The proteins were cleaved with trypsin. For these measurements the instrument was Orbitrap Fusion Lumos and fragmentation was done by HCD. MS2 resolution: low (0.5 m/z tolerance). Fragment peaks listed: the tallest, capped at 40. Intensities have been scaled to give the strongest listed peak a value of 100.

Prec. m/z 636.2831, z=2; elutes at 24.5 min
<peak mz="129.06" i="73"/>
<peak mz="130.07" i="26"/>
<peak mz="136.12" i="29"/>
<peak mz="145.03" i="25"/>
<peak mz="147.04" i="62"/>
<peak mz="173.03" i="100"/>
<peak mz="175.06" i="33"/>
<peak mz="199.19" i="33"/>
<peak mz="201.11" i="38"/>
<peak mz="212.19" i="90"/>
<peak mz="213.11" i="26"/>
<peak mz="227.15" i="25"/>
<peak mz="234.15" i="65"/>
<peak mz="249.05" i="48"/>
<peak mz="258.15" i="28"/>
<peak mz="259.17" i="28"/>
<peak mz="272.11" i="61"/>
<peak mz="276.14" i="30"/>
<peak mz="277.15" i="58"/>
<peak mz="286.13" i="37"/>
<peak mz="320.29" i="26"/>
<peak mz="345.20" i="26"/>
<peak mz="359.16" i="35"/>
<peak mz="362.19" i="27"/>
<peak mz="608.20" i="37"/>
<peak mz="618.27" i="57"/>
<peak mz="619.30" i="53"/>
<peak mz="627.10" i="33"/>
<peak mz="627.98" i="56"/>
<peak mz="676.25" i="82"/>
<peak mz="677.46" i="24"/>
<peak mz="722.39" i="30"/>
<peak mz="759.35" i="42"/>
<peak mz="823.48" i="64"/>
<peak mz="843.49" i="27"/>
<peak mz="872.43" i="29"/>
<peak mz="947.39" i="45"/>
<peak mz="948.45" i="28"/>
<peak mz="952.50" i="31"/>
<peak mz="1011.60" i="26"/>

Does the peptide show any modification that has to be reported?
Yes. Mods: carbamylation on the N-terminus and oxidation on M4.

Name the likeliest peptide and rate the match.
[+43.0058]-EFEM[+15.9949]SNLQSK
How sure: 0.85

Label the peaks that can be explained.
{"b1": 173.03, "y6": 676.25, "y1-H2O": 129.06, "y2": 234.15, "y7": 823.48, "y1": 147.04, "p-H2O++": 627.10, "y8": 952.50, "y3": 362.19, "b2": 320.29, "y3-NH3": 345.20, "a1": 145.03}

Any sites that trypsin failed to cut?
None were missed.